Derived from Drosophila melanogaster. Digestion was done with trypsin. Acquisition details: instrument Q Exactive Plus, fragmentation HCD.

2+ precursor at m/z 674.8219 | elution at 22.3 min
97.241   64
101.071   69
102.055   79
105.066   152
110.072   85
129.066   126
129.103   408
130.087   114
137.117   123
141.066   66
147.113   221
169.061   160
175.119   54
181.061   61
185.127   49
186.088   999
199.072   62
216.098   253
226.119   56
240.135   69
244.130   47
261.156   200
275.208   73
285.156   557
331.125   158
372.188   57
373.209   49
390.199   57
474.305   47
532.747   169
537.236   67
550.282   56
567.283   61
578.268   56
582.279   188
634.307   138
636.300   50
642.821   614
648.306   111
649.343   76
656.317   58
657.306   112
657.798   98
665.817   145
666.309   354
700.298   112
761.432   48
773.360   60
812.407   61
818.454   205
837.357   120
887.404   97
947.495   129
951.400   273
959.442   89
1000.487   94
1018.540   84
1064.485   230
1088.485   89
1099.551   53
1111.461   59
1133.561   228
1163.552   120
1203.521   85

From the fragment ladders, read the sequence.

Precursor at m/z 674.8219 and 2+, hence neutral mass 1347.629 Da.

y series from the C-terminal end, starting value H2O + H+ (19.018):
y1 147.113: +128.095 = K
y2 261.156: +114.043 = N
y3 390.199: +129.043 = E
y4 537.236: +147.037 = M(+15.99)
y5 700.298: +163.062 = Y
y6 837.357: +137.059 = H
y7 951.400: +114.043 = N
y8 1064.485: +113.085 = L/I
y9 1163.552: +99.067 = V
Going from the last y ion to the whole peptide (MH+): 185.08 = a gap (could be A + N, or G + Q, in either order)

Start at 1.007 (a proton) and follow the b series from the N-terminus:
b2 186.088: +185.081 = a gap (could be A + N, or G + Q, in either order)
b3 285.156: +99.068 = V
b 649.343: +364.187 = a gap that this step does not resolve
b 812.407: +163.064 = Y
b 959.442: +147.035 = M(+15.99)
b 1088.485: +129.043 = E
Interval from the last b ion to the full peptide (MH+ less H2O): 242.14 = a gap (could be E + L/I, or K + N, in either order)

Result: [185.081 Da]VLNHYM[Oxidation]ENK, incomplete where a mass is shown. L is written for L/I.

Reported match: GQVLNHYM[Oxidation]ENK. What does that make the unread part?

Gap 185.081 -> GQ (185.080)
The peptide's calculated mass is 1347.624 Da.

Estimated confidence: firm
What each peak is:
- 101.071: immonium Q
- 102.055: immonium E
- 110.072: immonium H
- 129.103: y_1-H2O
- 130.087: y_1-NH3
- 147.113: y_1
- 169.061: b_2-NH3
- 186.088: b_2
- 244.130: y_2-NH3
- 261.156: y_2
- 285.156: b_3
- 372.188: y_3-H2O
- 390.199: y_3
- 532.747: y_8(2+)
- 537.236: y_4
- 550.282: y_9-CH4SO(2+)
- 582.279: y_9(2+)
- 636.300: y_5-CH4SO
- 642.821: p-CH4SO(2+)
- 649.343: b_6
- 665.817: p-H2O(2+)
- 666.309: p-NH3(2+)
- 700.298: y_5
- 773.360: y_6-CH4SO
- 812.407: b_7
- 837.357: y_6
- 887.404: y_7-CH4SO
- 951.400: y_7
- 959.442: b_8
- 1000.487: y_8-CH4SO
- 1064.485: y_8
- 1088.485: b_9
- 1099.551: y_9-CH4SO
- 1163.552: y_9